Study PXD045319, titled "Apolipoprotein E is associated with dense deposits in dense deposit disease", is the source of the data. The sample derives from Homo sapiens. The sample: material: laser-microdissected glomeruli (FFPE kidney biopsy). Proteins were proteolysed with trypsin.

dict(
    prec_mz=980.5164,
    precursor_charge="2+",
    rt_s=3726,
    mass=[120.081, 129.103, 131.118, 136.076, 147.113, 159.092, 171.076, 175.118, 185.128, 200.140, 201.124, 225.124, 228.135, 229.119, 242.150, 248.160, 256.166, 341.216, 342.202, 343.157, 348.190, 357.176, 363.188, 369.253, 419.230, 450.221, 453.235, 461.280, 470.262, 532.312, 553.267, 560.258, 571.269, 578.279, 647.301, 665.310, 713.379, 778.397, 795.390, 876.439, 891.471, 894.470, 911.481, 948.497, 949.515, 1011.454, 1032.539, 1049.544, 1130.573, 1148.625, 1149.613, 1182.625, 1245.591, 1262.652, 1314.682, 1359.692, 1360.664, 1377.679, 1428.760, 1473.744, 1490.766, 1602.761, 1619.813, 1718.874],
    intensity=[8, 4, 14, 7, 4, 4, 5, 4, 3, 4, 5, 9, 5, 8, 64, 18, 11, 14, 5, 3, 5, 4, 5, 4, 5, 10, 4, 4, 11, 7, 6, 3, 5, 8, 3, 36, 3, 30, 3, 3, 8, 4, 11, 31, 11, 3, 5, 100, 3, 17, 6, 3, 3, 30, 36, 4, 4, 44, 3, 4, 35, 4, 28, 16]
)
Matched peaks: nothing assigned
First choice: not identified